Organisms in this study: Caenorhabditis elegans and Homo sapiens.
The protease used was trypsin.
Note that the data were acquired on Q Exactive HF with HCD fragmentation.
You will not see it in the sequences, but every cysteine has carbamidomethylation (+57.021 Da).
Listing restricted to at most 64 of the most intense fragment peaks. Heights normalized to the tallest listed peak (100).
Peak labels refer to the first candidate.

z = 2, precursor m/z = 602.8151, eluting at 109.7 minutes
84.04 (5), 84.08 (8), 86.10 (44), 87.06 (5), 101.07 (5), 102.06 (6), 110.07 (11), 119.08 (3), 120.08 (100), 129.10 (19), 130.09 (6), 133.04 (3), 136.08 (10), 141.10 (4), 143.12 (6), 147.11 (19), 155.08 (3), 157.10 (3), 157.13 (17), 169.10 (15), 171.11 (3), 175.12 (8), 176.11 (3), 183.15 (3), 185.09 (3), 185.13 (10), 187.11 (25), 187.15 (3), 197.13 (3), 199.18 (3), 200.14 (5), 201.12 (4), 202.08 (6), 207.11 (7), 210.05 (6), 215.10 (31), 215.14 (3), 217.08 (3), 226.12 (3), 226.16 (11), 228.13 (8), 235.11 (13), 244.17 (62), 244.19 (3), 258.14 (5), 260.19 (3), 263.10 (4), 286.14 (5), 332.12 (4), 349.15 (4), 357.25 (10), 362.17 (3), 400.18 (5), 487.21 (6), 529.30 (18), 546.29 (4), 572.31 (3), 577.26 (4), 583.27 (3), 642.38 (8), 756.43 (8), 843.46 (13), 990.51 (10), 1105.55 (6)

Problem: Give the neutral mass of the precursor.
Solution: First m/z − 1.00728, then × 2: 1203.616 Da.

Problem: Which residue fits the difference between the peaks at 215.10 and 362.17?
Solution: The observed gap, 147.07, agrees with the residue mass of phenylalanine (F), 147.07.

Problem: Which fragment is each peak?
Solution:
147.11: y1 +K
244.17: y2 +P
357.25: y3 +I
529.30: y5 +GD
642.38: y6 +I
756.43: y7 +N
843.46: y8 +S
990.51: y9 +F
1105.55: y10 +D
215.10: b2 +VD
362.17: b3 +F
129.10: y1-H2O
130.09: y1-NH3
226.16: y2-H2O
187.11: a2
143.12: internal IG-CO
171.11: internal IG
200.14: internal NI-CO
202.08: internal SN
207.11: internal FS-CO
228.13: internal NI
235.11: internal FS
263.10: internal DF
286.14: internal IGD
349.15: internal FSN
400.18: internal NIGD
84.08: immonium K-NH3
86.10: immonium L/I
87.06: immonium N
120.08: immonium F

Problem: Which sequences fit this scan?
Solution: VDFSNIGDIPK, near certain, 99%